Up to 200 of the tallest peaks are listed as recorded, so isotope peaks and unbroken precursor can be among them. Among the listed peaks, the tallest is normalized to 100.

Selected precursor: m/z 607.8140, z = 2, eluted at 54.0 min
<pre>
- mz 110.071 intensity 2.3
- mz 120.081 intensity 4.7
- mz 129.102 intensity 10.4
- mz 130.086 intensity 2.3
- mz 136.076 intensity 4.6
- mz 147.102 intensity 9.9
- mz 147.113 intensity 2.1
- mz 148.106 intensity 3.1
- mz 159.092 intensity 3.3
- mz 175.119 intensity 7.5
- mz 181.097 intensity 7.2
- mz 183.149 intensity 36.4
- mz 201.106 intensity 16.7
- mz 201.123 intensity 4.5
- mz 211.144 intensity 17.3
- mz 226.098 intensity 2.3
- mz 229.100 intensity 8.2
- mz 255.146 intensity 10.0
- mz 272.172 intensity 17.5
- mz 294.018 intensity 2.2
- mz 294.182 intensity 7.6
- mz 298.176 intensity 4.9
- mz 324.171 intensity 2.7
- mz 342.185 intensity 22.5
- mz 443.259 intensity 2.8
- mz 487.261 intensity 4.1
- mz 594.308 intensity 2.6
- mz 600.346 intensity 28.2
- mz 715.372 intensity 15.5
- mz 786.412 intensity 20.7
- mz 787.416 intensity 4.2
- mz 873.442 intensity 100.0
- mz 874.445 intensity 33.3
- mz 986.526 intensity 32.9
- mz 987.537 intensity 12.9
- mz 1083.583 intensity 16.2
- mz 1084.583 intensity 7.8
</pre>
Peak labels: [(175.119, "y1+ +R"), (272.172, "y2+ +P"), (487.261, "y4+ +TN"), (600.346, "y5+ +L"), (715.372, "y6+ +D"), (786.412, "y7+ +A"), (873.442, "y8+ +S"), (986.526, "y9+ +I"), (1083.583, "y10+ +P"), (229.100, "b2+ +MP"), (342.185, "b3+ +I"), (255.146, "y2-NH3+"), (324.171, "b3-H2O+"), (201.106, "a2+"), (183.149, "PI-CO internal"), (201.123, "IS internal"), (211.144, "PI internal"), (298.176, "PIS internal"), (787.416, "y7+ iso1"), (874.445, "y8+ iso1"), (987.537, "y9+ iso1"), (1084.583, "y10+ iso1")]
Assignment: MPISADLTNPR, probability 99%
Modified residues: none | Calculated monoisotopic mass: 1213.6125 Da | Error: +0.8 ppm | Matched intensity: 86% | Bonds covered: 9 of 10 | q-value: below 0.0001 | Protein's organism: Solanum lycopersicum | Measured neutral mass: 1213.613 Da

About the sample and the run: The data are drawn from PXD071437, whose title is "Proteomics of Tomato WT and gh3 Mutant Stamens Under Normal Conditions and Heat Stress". This sample is of Solanum lycopersicum origin. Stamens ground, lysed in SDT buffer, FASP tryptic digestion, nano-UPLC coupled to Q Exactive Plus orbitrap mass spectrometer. Conditions of this sample: strain: Micro-Tom; material: stamens from 10 mm floral buds. Enzyme used for proteolysis: trypsin.